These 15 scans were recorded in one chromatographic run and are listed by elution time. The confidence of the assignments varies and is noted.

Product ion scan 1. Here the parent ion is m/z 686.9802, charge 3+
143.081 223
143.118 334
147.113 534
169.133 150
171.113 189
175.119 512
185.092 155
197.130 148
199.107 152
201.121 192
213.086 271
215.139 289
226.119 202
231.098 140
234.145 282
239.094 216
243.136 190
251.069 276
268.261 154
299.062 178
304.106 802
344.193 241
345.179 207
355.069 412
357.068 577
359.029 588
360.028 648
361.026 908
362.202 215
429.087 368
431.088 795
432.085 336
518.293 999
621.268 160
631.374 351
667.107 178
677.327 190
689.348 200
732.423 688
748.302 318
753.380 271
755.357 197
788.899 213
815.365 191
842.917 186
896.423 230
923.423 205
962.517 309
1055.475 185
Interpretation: GFDHYQTSC(cam)TETLGVQSK via the M+1 peak, probability 90%
Fragment annotation: 147.113: y1, 234.145: y2, 362.202: y3, 518.293: y5, 631.374: y6, 732.423: y7, 962.517: y9, 748.302: b6, 344.193: y3-H2O, 345.179: y3-NH3

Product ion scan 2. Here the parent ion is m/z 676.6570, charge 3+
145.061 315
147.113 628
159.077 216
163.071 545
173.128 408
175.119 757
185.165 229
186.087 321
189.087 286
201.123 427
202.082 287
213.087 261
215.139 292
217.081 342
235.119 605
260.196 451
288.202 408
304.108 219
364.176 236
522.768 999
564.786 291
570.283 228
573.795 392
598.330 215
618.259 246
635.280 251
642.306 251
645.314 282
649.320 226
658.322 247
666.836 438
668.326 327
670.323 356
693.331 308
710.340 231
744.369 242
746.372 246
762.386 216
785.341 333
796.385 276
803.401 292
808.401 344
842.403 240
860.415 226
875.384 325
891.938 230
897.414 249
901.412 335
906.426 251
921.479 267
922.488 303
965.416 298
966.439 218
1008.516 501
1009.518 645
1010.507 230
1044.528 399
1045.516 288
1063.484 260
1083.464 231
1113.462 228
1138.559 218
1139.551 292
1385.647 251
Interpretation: HPFM(ox)LPQ(deam)DPDASREEIK via the M+1 peak, probability 65%; or other, probability 35%
Fragment annotation: 147.113: y1, 260.196: y2, 1044.528: y9, 522.768: y9^2, 1385.647: y12, 693.331: y12^2, 235.119: b2, 642.306: b5, 364.176: b3-H2O, 965.416: b8-H2O, 875.384: b15-H2O^2, 670.323: precursor-H2O^3

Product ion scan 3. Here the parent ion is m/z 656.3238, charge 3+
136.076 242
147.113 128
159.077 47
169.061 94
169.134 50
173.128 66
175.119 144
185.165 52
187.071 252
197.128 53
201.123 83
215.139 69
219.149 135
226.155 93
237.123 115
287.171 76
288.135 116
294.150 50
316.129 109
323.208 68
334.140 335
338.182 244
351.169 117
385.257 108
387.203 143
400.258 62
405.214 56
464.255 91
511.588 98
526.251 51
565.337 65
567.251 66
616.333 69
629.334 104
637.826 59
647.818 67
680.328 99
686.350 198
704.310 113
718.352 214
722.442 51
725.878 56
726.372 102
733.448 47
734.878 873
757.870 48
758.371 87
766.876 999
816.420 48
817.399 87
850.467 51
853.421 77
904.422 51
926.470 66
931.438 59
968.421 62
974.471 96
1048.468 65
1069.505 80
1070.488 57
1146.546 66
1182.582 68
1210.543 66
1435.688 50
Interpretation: EGFVPPKLEC(cam)QSELGM(ox)K via the M+2 peak, probability 99%
Protein match: F5/8 type C domain-containing protein (PMEA_00001637, A0AAU9WC68)
Fragment annotation: 147.113: y1, 294.150: y2, 351.169: y3, 464.255: y4, 680.328: y6, 968.421: y8, 1210.543: y10, 1435.688: y12, 718.352: y12^2, 766.876: y13^2, 187.071: b2, 334.140: b3, 287.171: y3-CH4SO, 400.258: y4-CH4SO, 616.333: y6-CH4SO, 904.422: y8-CH4SO, 1146.546: y10-CH4SO, 686.350: y12-CH4SO^2, 734.878: y13-CH4SO^2, 757.870: y13-H2O^2, 169.061: b2-H2O, 316.129: b3-H2O, 159.077: a2, 323.208: int PPK, 565.337: int PPKLE, 758.371: y13-H2O^2 M+1

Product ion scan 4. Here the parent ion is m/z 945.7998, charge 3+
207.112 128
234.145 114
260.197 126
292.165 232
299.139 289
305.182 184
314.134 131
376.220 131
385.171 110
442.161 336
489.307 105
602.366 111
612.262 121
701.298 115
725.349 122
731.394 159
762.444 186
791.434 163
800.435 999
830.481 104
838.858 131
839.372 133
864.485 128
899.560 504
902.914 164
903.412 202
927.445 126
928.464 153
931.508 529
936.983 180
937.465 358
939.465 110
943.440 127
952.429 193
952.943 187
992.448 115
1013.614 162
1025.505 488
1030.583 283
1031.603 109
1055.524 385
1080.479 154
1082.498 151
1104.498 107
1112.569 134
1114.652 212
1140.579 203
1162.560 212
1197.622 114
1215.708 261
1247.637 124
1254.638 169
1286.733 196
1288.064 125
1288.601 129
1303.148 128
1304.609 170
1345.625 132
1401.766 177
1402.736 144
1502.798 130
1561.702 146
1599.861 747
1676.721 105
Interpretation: YYDLGLPHRDDTDDKVTVEAAEAIK via the M+1 peak, probability 99%
Fragment annotation: 260.197: y2, 731.394: y7, 931.508: y9, 1030.583: y10, 1055.524: y19^2, 1140.579: y21^2, 1254.638: y23^2, 442.161: b3, 612.262: b5, 725.349: b6, 1345.625: b11, 1561.702: b13, 1676.721: b14, 838.858: b14^2, 902.914: b15^2, 952.429: b16^2, 943.440: b16-H2O^2, 299.139: a2, 939.465: precursor-H2O^3, 903.412: b15^2 M+1

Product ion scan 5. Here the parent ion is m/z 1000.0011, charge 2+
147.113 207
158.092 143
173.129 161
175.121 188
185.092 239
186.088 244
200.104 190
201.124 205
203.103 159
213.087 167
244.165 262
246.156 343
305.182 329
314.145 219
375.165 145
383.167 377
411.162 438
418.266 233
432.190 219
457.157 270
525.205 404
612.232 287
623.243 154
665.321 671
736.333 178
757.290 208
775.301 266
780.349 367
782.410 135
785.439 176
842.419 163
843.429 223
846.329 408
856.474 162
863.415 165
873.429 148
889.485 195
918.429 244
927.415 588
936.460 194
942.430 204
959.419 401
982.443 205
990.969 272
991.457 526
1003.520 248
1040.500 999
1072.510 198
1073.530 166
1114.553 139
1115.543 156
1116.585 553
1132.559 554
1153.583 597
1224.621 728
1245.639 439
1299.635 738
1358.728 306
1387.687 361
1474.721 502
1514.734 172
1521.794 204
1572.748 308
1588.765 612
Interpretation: NAAGYYLIENSNGNVIGTK via the M+1 peak, probability 99%
Fragment annotation: 147.113: y1, 305.182: y3, 418.266: y4, 889.485: y9, 1003.520: y10, 1132.559: y11, 1245.639: y12, 1358.728: y13, 1521.794: y14, 186.088: b2, 314.145: b4, 1114.553: y11-H2O, 1115.543: y11-NH3, 623.243: b6-NH3, 736.333: b7-NH3, 158.092: a2, 200.104: int AAG

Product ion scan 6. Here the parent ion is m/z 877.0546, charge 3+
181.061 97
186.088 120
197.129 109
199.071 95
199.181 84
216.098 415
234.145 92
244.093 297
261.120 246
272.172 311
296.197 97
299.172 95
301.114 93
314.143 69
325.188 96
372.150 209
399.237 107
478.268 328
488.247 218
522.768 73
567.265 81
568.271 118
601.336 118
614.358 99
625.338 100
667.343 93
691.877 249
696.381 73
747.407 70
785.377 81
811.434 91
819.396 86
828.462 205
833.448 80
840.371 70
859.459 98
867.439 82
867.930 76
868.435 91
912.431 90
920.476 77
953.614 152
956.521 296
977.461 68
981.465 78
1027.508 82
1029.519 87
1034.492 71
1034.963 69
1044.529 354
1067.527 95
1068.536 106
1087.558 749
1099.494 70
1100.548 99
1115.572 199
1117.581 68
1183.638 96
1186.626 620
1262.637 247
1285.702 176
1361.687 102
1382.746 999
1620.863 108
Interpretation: SQNTEDEGEM(ox)EVFAPNHAFPFSK via the M+2 peak, probability 95%
Fragment annotation: 234.145: y2, 478.268: y4, 625.338: y5, 696.381: y6, 1044.529: y9, 522.768: y9^2, 1115.572: y10, 1262.637: y11, 1361.687: y12, 819.396: y14^2, 912.431: y16^2, 216.098: b2, 1027.508: y9-NH3, 199.071: b2-NH3

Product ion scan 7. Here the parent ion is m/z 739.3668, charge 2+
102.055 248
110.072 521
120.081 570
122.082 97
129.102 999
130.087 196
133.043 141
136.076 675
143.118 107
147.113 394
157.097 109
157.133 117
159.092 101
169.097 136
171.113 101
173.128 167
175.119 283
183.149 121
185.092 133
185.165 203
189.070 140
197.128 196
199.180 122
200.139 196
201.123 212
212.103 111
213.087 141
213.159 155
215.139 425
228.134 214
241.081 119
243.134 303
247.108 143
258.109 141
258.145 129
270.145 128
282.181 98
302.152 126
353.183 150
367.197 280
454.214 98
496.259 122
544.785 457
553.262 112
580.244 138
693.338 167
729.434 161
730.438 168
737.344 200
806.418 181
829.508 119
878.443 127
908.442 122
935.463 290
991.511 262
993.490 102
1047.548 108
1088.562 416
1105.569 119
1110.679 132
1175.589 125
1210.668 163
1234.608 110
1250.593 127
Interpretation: LEEGIELLC(cam)STGR via the M+1 peak, probability 90%
Fragment annotation: 175.119: y1, 580.244: y5, 693.338: y6, 806.418: y7, 935.463: y8, 1105.569: y10, 1234.608: y11, 243.134: b2, 215.139: a2, 102.055: E immonium, 133.043: C(cam) immonium

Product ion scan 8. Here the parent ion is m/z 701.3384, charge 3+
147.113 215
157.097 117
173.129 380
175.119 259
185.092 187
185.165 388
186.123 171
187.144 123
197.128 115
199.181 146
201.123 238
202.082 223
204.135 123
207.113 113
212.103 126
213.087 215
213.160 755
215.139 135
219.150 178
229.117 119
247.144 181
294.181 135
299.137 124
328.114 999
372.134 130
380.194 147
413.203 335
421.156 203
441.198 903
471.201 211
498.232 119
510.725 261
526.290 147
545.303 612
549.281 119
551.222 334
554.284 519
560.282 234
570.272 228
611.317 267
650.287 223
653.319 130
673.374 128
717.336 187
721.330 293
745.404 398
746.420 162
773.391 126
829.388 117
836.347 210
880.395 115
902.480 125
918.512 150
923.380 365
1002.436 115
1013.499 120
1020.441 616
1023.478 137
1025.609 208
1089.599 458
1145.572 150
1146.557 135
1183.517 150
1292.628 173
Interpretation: ERPDLPPIC(cam)YDPVLC(cam)TR via the M+1 peak, probability 80%; or other, probability 20%
Fragment annotation: 175.119: y1, 549.281: y4, 745.404: y6, 1183.517: y9, 498.232: b4, 611.317: b5, 918.512: b8

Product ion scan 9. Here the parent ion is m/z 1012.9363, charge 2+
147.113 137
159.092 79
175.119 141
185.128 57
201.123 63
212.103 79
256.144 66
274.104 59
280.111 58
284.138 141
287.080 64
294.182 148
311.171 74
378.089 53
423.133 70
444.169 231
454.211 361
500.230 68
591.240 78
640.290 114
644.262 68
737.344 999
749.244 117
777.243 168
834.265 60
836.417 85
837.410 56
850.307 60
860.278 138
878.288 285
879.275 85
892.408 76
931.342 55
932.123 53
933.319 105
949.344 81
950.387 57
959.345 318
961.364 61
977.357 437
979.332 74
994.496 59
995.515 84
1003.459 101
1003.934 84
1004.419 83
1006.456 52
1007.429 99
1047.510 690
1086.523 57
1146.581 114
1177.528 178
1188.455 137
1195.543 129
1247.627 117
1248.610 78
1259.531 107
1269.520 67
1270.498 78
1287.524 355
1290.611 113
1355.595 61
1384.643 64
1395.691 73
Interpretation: GC(cam)C(cam)FDHTVPNVPWC(cam)FK via the M+1 peak, probability 99%
Fragment annotation: 147.113: y1, 294.182: y2, 454.211: y3, 640.290: y4, 737.344: y5, 836.417: y6, 1047.510: y8, 1146.581: y9, 1247.627: y10, 378.089: b3, 777.243: b6, 878.288: b7, 977.357: b8, 1188.455: b10, 1287.524: b11, 644.262: b11^2, 860.278: b7-H2O, 959.345: b8-H2O, 1269.520: b11-H2O, 1270.498: b11-NH3, 749.244: a6, 1259.531: a11, 1003.934: precursor-NH3^2, 201.123: int TV, 212.103: int PN, 256.144: int PW-CO, 284.138: int PW, 311.171: int VPN, 423.133: int C(cam)FD, 444.169: int PWC(cam), 591.240: int PWC(cam)F, 159.092: W immonium

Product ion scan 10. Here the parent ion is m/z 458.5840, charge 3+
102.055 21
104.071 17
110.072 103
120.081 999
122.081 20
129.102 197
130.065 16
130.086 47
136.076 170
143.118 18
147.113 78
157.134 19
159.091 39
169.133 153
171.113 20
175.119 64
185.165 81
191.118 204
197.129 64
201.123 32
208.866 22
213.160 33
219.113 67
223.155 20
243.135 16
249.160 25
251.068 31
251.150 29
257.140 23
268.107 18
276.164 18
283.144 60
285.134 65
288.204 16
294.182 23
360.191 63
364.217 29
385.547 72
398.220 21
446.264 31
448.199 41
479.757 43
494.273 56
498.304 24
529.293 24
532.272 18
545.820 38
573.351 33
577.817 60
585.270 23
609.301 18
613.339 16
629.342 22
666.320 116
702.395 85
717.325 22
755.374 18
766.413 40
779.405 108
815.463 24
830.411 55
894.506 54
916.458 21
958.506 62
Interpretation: FAPVKLEM(ox)FFK via the M+1 peak, probability 99%
Fragment annotation: 147.113: y1, 294.182: y2, 717.325: y5, 830.411: y6, 958.506: y7, 479.757: y7^2, 529.293: y8^2, 577.817: y9^2, 385.547: y9^3, 613.339: y10^2, 219.113: b2, 129.102: y1-H2O, 130.086: y1-NH3, 766.413: y6-CH4SO, 894.506: y7-CH4SO, 545.820: y9-CH4SO^2, 191.118: a2, 169.133: int PV-CO, 197.129: int PV, 243.135: int LE, 102.055: E immonium, 120.081: F immonium

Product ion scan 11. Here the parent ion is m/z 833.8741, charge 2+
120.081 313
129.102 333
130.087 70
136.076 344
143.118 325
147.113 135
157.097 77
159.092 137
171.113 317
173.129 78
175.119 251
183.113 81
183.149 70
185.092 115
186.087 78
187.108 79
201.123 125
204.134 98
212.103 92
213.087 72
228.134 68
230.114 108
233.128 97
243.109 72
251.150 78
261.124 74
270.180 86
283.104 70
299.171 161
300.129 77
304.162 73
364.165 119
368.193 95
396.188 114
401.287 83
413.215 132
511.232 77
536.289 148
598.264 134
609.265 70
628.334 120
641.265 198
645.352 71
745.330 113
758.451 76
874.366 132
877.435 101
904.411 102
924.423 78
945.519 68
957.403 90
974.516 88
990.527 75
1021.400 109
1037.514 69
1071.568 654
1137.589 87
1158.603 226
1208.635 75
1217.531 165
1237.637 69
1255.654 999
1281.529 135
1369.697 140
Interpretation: GLVDPYM(ox)EFSFC(cam)GK via the M+1 peak, probability 98%
Fragment annotation: 147.113: y1, 204.134: y2, 364.165: y3, 511.232: y4, 598.264: y5, 745.330: y6, 874.366: y7, 1021.400: y8, 1281.529: y10, 641.265: y10^2, 171.113: b2, 270.180: b3, 129.102: y1-H2O, 130.087: y1-NH3, 187.108: y2-NH3, 1217.531: y10-CH4SO, 609.265: y10-CH4SO^2, 143.118: a2, 120.081: F immonium, 136.076: Y immonium

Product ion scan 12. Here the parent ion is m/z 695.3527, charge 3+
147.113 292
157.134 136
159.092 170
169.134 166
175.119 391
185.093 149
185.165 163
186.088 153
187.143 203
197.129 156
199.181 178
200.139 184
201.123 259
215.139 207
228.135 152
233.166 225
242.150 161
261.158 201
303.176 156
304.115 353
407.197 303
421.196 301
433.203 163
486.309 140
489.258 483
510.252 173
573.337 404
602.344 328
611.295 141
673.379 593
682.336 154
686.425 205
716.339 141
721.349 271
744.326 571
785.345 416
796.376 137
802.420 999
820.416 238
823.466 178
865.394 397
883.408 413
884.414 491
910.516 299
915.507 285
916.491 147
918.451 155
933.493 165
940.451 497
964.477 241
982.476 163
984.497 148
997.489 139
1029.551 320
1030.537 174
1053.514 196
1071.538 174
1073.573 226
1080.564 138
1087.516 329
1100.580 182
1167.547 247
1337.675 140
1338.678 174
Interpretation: AMGHLTAGGSVANIEAIWAGR via the M+2 peak, probability 85%; or other, probability 15%
Fragment annotation: 175.119: y1, 303.176: y3, 489.258: y4, 602.344: y5, 673.379: y6, 802.420: y7, 915.507: y8, 1029.551: y9, 1100.580: y10, 510.252: b5, 611.295: b6, 682.336: b7, 796.376: b9, 883.408: b10, 982.476: b11, 1053.514: b12, 1167.547: b13, 997.489: y20-NH3^2, 721.349: b8-H2O, 865.394: b10-H2O, 433.203: b10-H2O^2, 964.477: b11-H2O, 186.088: int AN, 187.143: int LT-CO, 197.129: int LT-H2O, 200.139: int NI-CO, 215.139: int LT, 228.135: int NI, 159.092: W immonium, 884.414: b10 M+1

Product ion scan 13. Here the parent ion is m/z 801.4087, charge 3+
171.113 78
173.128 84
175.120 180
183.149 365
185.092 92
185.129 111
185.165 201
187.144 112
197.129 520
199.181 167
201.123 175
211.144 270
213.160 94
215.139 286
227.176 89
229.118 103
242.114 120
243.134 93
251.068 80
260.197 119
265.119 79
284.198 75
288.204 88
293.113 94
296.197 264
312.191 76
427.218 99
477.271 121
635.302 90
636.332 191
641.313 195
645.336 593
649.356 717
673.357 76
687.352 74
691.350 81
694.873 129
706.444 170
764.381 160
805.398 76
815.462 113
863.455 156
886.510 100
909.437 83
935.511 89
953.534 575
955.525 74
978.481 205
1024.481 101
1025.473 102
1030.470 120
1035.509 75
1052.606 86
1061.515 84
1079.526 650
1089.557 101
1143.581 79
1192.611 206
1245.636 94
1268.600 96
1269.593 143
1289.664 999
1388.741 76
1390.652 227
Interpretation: unassigned

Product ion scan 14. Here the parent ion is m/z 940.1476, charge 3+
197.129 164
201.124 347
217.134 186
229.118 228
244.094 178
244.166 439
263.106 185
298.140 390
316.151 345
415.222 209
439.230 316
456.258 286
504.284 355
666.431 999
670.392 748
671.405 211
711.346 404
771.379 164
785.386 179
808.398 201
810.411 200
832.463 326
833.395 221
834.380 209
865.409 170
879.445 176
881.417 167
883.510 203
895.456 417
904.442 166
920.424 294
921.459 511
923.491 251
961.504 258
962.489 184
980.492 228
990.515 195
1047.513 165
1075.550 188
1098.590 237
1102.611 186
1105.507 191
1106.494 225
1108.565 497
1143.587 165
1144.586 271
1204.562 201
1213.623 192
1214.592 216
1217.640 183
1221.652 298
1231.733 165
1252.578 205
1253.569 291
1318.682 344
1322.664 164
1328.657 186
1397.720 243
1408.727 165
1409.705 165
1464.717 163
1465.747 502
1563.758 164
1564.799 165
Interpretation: M(ox)YTTKTPNGIIC(cam)GIQRHLDGTVGNR, probability 55%; or EDVELQAYLNEVSLDGTGPNGGIGQIK via the M+2 peak, probability 5%; or other, probability 40%
The evidence is split between these peptides.
Fragment annotation under the best match: 990.515: y18^2, 1108.565: b19^2, 1322.664: b24^2, 1564.799: y14-H2O, 1144.586: y21-H2O^2, 1409.705: precursor^2

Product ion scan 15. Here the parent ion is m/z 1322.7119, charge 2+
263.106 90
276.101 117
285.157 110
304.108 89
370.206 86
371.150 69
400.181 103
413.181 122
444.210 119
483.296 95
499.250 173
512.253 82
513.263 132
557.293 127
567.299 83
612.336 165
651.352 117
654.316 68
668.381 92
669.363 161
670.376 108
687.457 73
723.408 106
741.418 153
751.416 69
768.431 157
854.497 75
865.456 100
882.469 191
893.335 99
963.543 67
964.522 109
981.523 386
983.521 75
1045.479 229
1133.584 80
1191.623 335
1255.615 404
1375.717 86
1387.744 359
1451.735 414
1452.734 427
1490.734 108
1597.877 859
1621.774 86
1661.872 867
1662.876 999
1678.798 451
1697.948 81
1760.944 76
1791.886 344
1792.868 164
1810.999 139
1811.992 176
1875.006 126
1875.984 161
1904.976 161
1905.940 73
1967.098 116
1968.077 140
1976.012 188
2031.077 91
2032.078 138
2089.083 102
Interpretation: VDVGQIGVNVPIPVPLPM(ox)FSFTGSR via the M+2 peak, probability 85%; or other, probability 15%
Fragment annotation: 654.316: y6, 1045.479: y9, 1255.615: y11, 1451.735: y13, 1661.872: y15, 1760.944: y16, 2031.077: y19, 499.250: b5, 612.336: b6, 669.363: b7, 768.431: b8, 882.469: b9, 1191.623: y11-CH4SO, 1387.744: y13-CH4SO, 1597.877: y15-CH4SO, 651.352: b7-H2O, 285.157: int VGQ, 370.206: int GVNV, 400.181: int DVGQ, 1452.734: y13 M+1, 1662.876: y15 M+1, 2032.078: y19 M+1

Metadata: The biological material was derived from Pocillopora acuta. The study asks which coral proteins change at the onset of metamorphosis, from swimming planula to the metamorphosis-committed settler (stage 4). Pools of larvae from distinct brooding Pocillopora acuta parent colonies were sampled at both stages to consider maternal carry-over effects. The sample: material: whole larvae (pool of 10); time: stage 4 settler. The digest was prepared with trypsin. Mass spectrometer: Q Exactive HF. Fragmentation method: HCD.